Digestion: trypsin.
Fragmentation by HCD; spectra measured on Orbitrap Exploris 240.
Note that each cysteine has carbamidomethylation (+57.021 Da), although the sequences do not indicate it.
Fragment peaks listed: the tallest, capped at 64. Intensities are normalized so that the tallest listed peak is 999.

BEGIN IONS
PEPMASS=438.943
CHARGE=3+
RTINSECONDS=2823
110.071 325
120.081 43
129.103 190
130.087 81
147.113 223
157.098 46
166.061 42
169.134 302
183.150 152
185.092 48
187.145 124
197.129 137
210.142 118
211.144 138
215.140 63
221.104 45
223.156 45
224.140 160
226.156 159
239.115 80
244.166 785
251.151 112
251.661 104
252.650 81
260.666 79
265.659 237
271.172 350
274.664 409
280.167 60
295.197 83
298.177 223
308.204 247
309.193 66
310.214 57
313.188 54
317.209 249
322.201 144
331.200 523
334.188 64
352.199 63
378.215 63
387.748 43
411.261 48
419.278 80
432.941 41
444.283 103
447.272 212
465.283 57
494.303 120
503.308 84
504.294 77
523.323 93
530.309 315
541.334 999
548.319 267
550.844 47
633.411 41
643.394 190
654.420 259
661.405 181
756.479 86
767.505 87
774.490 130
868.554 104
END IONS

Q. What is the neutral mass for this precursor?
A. 1313.807 Da, from (m/z − 1.00728) × 3.

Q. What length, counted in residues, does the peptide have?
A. Residues: 12.

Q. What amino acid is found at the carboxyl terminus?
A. K (lysine).

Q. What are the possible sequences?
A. PVIHTLLPLSPK
Conf.: 0.99

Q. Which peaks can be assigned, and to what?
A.
y5 541.334
y2 244.166
y3 331.200
b5(2+) 274.664
y5(2+) 271.172
immonium H 110.071
b5-H2O 530.309
a2 169.134
b5 548.319
y6 654.420
b5-H2O(2+) 265.659
internal PLS 298.177
y1 147.113
b4 447.272
y1-H2O 129.103
b6-H2O 643.394
b6 661.405
b4(2+) 224.140
y2-H2O 226.156
internal LP-CO 183.150
b6-H2O(2+) 322.201
internal LP 211.144
b2 197.129
b7 774.490
internal TL-CO 187.145
y9-H2O(2+) 494.303
internal IH 251.151
y8 868.554
y4 444.283
y5-H2O 523.323
y7 767.505
b7-H2O 756.479
y9(2+) 503.308
y1-NH3 130.087
internal HT 239.115
a4 419.278
internal IHT-H2O 334.188
internal IHT 352.199
internal TL 215.140
internal PLS-H2O 280.167
internal IHTL 465.283
b3 310.214
y3-H2O 313.188
internal LPLS 411.261
internal SP 185.092
y10-H2O(2+) 550.844
y3-H2O(2+) 157.098
internal HT-H2O 221.104
internal IH-CO 223.156
b7(2+) 387.748
precursor-H2O(3+) 432.941
a6 633.411

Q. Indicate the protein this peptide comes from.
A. ATP synthase gamma chain 1, chloroplastic (ATPC1, Q01908), residues 234 to 245 (not unique: other genes encoding it, 2).

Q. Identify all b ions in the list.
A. b2, b3, b4, b5, b6 and b7.

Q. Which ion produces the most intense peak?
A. The peak at m/z 541.334 is assigned to y5, which represents the last 5 residues (PLSPK), charge 1+.